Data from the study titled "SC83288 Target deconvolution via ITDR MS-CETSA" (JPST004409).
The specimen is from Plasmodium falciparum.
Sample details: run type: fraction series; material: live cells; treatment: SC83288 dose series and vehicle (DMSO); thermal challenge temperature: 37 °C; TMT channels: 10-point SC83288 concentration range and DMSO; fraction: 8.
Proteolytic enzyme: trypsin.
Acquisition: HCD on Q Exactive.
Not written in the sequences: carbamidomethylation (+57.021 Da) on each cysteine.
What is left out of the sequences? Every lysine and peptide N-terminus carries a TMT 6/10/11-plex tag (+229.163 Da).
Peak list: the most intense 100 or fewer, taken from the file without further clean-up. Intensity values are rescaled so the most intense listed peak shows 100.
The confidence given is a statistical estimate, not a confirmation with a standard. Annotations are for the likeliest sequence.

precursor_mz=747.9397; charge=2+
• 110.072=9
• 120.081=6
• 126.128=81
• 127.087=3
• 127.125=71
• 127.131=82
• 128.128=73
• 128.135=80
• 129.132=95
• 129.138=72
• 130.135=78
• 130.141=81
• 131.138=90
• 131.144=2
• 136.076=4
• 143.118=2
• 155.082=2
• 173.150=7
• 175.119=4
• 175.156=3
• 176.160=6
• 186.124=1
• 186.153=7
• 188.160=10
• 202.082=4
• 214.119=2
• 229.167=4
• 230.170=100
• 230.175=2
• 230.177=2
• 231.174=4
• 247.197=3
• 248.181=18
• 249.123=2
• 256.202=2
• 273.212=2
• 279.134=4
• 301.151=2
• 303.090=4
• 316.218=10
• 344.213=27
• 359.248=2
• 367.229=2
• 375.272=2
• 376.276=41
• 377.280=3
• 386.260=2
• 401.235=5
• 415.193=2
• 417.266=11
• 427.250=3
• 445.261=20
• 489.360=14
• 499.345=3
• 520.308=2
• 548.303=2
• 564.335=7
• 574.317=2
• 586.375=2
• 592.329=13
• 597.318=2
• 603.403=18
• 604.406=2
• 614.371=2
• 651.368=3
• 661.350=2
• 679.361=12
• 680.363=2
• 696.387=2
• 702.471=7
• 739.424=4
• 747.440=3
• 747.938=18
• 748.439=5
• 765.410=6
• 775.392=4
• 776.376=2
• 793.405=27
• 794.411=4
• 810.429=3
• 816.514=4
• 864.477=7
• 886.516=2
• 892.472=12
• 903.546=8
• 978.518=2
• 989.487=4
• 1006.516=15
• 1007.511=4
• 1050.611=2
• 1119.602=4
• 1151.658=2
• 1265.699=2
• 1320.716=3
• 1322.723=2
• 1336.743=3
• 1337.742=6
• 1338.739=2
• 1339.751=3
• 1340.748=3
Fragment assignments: 376.28 y1 | 489.36 y2 | 603.40 y3 | 702.47 y4 | 816.51 y5 | 903.55 y6 | 1050.61 y7 | 1151.66 y8 | 344.21 b1 | 445.26 b2 | 592.33 b3 | 679.36 b4 | 793.41 b5 | 892.47 b6 | 1006.52 b7 | 1119.60 b8 | 359.25 y1-NH3 | 586.38 y3-NH3 | 886.52 y6-NH3 | 427.25 b2-H2O | 574.32 b3-H2O | 661.35 b4-H2O | 775.39 b5-H2O | 776.38 b5-NH3 | 989.49 b7-NH3 | 316.22 a1 | 417.27 a2 | 564.34 a3 | 651.37 a4 | 765.41 a5 | 864.48 a6 | 978.52 a7 | 739.42 prec-NH3++ | 747.94 prec++ | 186.12 int NV-CO | 202.08 int SN | 214.12 int NV | 249.12 int TF | 301.15 int SNV | 415.19 int SNVN | 120.08 immonium F | 230.17 cleaved tag | 126.13 reporter ion | 127.13 reporter ion | 127.13 reporter ion | 128.13 reporter ion | 128.14 reporter ion | 129.13 reporter ion | 129.14 reporter ion | 130.14 reporter ion | 130.14 reporter ion | 131.14 reporter ion | 131.14 reporter ion | 231.17 cleaved tag 13C | 377.28 y1 13C | 604.41 y3 13C | 680.36 b4 13C | 748.44 prec++ 13C | 794.41 b5 13C | 1007.51 b7 13C
Candidate sequences:
* NTFSNVNIK, 99%
Modifications: only the fixed ones
Precursor mass error: +2.7 ppm
Bond coverage: 8 of 8
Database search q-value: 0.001
Protein: Mediator of RNA polymerase II transcription subunit 17, putative (PF3D7_0520200, Q8I3Q8)
Order not shown by the fragments: none